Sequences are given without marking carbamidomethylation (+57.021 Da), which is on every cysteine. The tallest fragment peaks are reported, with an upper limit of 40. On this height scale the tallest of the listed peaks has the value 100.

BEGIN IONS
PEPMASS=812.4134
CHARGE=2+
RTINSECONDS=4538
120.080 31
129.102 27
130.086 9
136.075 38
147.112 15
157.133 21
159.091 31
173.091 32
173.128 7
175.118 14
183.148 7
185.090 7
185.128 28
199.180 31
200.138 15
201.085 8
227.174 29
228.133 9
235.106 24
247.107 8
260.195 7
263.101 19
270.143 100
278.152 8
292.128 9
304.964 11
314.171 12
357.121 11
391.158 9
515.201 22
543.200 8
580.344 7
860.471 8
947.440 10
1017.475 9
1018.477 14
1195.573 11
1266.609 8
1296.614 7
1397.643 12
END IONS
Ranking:
1. LIMAGN(deam)YEEALSIAK, strong, 85%
Mods: deamidation on N6; Bonds covered: 5 of 14; Source protein: Methionine synthase (Mtr, A6H5Y3); Protein positions: 377-391; Protein's organism: Mus musculus
Explained peaks:
129.102,y1-H2O
130.086,y1-NH3
136.075,Y immonium
147.112,y1
199.180,a2
200.138,y2-H2O
227.174,b2
314.171,int. EAL
860.471,y8
1195.573,y11
1266.609,y12
1397.643,y13

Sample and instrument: Sample: Mus musculus. Conditions of this sample: material: male germ cells; fraction: fraction 2. Enzymatic digestion was performed using trypsin. Peptides were fragmented with HCD and the spectra were recorded on Q Exactive HF.